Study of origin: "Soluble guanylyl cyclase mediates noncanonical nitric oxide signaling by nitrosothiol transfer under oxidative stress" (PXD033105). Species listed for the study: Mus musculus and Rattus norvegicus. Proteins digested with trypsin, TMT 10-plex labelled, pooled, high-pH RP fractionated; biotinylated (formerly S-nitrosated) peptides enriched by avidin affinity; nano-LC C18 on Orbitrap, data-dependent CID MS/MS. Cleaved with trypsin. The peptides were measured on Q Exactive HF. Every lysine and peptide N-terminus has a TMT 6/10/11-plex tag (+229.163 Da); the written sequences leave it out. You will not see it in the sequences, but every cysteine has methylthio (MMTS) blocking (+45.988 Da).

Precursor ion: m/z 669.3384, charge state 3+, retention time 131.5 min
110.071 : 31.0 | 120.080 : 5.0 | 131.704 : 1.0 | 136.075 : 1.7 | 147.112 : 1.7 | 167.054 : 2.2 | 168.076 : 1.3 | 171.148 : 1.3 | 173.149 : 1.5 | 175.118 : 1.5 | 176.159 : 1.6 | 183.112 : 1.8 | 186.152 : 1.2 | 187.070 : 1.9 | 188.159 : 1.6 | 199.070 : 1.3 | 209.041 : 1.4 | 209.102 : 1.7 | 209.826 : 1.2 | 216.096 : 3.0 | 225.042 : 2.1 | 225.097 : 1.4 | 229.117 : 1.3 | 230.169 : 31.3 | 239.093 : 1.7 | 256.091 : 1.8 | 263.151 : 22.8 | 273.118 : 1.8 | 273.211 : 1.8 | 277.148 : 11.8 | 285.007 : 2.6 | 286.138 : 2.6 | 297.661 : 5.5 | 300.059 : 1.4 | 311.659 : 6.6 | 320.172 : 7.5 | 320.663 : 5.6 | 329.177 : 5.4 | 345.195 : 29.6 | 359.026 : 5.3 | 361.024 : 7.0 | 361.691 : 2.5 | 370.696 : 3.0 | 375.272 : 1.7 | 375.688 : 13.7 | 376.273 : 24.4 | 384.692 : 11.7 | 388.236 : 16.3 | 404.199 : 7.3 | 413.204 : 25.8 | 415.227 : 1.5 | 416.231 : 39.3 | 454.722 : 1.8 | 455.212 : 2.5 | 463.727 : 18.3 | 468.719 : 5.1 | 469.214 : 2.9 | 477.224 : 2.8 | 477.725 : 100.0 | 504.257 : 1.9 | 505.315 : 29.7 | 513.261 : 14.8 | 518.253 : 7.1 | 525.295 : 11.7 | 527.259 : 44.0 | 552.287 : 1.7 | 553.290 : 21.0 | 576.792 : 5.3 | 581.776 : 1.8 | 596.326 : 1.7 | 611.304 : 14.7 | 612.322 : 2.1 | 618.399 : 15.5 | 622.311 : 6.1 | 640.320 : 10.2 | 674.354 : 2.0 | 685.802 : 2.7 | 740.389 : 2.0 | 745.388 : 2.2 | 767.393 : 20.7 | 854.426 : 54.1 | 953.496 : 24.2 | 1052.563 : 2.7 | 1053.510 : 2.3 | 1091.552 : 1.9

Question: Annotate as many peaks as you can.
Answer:
y1+ +K 376.273
y2+ +E 505.315
y3+ +L 618.399
y4+ +C 767.393
y5+ +S 854.426
y6+ +V 953.496
y7+ +V 1052.563
b1+ +D 345.195
b2+ +A 416.231
b3+ +H 553.290
b3++ 277.148
b4+ +S 640.320
b4++ 320.663
b5++ +Q 384.692
b6++ +G 413.204
b7++ +E 477.725
b8+ +V 1053.510
b8++ 527.259
b9++ +V 576.792
b4-H2O+ 622.311
b4-H2O++ 311.659
b5-H2O++ 375.688
b6-H2O++ 404.199
b7-H2O++ 468.719
b7-NH3++ 469.214
b8-H2O++ 518.253
b10-H2O++ 611.304
b11-H2O++ 685.802
a2+ 388.236
a3+ 525.295
a4+ 612.322
int(GE) 187.070
int(AH) 209.102
int(SQ) 216.096
int(HS) 225.097
int(EV) 229.117
int(SQG) 273.118
int(GEV) 286.138
Imm-H 110.071
cleaved tag 230.169

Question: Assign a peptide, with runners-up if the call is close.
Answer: DAHSQGEVVSCLEK
Assignment confidence: secure
Other contenders: none

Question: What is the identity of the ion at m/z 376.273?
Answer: The annotation at m/z 376.273 is y1+, which stands for the last residue (K), charge 1+.